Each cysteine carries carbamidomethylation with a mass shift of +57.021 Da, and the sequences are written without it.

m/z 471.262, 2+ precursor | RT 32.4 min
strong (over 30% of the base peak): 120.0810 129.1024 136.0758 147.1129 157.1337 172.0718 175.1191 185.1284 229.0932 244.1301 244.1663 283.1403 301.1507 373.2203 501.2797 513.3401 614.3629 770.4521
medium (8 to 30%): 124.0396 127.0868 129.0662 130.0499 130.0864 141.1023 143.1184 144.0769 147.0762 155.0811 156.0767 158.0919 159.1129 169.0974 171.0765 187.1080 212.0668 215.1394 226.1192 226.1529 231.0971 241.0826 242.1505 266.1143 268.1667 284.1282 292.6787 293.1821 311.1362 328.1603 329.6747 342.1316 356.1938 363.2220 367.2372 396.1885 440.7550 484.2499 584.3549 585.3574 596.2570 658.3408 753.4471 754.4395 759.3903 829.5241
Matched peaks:
| m/z | ion |
|---|---|
| 175.1191 | y1 +R |
| 373.2203 | y3 +PT |
| 501.2797 | y4 +Q |
| 614.3629 | y5 +L |
| 770.4521 | y7 +GV |
| 172.0718 | b1 +(+43.01)-Q |
| 229.0932 | b2 +G |
| 328.1603 | b3 +V |
| 158.0919 | y1-NH3 |
| 356.1938 | y3-NH3 |
| 484.2499 | y4-NH3 |
| 212.0668 | b2-NH3 |
| 311.1362 | b3-NH3 |
| 144.0769 | a1 |
Candidates, best first:
1. (+43.01)-QGVLQPTR: 90%
Modified residues: carbamylation on the N-terminus
Molecular formula: C39H68N14O13
Monoisotopic mass: 940.5090 Da
Explained intensity: 33%
Bonds covered: 6 of 7
Neutral mass: 940.509 Da
Order not fixed by the main ion series: P6-T7

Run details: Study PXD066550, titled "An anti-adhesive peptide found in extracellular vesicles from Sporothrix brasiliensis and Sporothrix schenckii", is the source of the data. Sample species: Sporothrix sp. Cleaved with trypsin. The measurements used Orbitrap Exploris 480 as the mass spectrometer and HCD for fragmentation.